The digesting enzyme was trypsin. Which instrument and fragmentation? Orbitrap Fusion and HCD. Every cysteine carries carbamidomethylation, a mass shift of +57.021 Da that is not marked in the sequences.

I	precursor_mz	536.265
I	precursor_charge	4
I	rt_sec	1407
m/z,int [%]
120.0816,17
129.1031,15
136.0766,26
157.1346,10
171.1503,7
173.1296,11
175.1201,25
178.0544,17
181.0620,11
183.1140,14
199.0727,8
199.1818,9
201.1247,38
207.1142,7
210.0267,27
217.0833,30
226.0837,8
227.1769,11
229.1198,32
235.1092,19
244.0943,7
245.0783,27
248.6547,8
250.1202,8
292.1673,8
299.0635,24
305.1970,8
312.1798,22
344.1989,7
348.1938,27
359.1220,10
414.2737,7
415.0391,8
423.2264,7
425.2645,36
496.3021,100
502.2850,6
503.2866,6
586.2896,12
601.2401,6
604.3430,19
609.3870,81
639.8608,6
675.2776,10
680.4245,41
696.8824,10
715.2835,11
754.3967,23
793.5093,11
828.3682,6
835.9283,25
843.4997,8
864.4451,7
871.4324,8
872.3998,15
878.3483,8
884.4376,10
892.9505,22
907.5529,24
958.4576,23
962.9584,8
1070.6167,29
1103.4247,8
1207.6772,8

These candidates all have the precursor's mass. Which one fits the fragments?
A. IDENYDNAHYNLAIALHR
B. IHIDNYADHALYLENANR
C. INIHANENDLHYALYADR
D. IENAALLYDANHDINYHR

IDENYDNAHYNLAIALHR (A). Looking at matched b and y ions, we get 20 for A, 1 for B, 2 for C and 2 for D.

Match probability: 0.99
Labelled peaks:
m/z 175.1201: y1
m/z 312.1798: y2
m/z 425.2645: y3
m/z 496.3021: y4
m/z 248.6547: y4++
m/z 609.3870: y5
m/z 305.1970: y5++
m/z 680.4245: y6
m/z 793.5093: y7
m/z 907.5529: y8
m/z 1070.6167: y9
m/z 1207.6772: y10
m/z 604.3430: y10++
m/z 639.8608: y11++
m/z 696.8824: y12++
m/z 754.3967: y13++
m/z 835.9283: y14++
m/z 892.9505: y15++
m/z 229.1198: b2
m/z 675.2776: b11++
m/z 884.4376: y15-NH3++
m/z 201.1247: a2
m/z 217.0833: int DE-CO
m/z 226.0837: int EN-H2O
m/z 244.0943: int EN
m/z 245.0783: int DE
m/z 359.1220: int DEN
m/z 136.0766: imm Y